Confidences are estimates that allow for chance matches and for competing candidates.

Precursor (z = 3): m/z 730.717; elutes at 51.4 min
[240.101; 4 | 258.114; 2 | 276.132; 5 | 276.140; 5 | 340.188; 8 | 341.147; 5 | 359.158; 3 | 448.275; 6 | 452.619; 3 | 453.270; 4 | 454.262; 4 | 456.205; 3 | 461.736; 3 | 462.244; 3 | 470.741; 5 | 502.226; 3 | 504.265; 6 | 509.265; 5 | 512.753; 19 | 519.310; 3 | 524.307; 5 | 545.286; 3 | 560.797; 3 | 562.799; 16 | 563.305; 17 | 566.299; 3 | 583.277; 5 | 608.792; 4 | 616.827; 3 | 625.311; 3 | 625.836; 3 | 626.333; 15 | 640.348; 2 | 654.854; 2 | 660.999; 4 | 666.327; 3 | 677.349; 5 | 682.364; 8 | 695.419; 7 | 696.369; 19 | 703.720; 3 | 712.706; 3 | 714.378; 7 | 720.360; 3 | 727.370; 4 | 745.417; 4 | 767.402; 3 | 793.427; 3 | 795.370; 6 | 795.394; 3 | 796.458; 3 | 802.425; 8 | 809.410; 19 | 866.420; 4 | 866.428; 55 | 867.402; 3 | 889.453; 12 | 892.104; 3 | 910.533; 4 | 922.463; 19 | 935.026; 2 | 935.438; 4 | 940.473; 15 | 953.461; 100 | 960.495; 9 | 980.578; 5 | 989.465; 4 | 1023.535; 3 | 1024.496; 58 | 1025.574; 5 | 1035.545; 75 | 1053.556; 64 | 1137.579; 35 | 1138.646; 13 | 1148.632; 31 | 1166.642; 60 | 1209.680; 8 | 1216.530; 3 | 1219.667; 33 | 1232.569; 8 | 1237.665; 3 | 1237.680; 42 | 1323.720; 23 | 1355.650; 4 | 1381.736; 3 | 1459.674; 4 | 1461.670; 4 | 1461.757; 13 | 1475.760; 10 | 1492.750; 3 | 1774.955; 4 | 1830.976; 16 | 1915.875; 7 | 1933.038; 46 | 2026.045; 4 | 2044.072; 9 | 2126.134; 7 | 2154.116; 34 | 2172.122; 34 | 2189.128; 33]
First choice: EQTGGKIPELLASGM[+15.9949]VDSLTK - 99%
Calculated mass: 2189.1249 Da
Neutral mass: 2189.129 Da
Peak labels:
240.101 → b2-H2O
340.188 → int IPE
341.147 → b3-H2O
359.158 → b3
448.275 → y4
453.270 → int IPEL
461.736 → b9-H2O++
470.741 → b9++
512.753 → y10++
524.307 → int PELLA
545.286 → y5-H2O
563.305 → y5
583.277 → b6-H2O
616.827 → y12-H2O++
625.836 → y12++
682.364 → b14-H2O++
696.369 → b7-H2O
714.378 → b7
793.427 → b8-H2O
802.425 → y8-CH4SO
809.410 → y7
866.428 → y8
922.463 → b9-H2O
940.473 → b9
953.461 → y9
960.495 → y10-CH4SO
1024.496 → y10
1035.545 → b10-H2O
1053.556 → b10
1137.579 → y11
1138.646 → a11
1148.632 → b11-H2O
1166.642 → b11
1209.680 → a12
1219.667 → b12-H2O
1237.680 → b12
1381.736 → b14
1774.955 → y17
1933.038 → y19
2044.072 → y20-NH3

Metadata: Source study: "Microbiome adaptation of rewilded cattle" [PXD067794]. The sample was obtained from Bos taurus. Sample conditions: material: feces; setting: rewilded free-ranging herd, forest and coastal foraging; extract: microbial cell protein, in-gel tryptic digest. The enzyme used for digestion was trypsin. Instrument used: timsTOF Pro.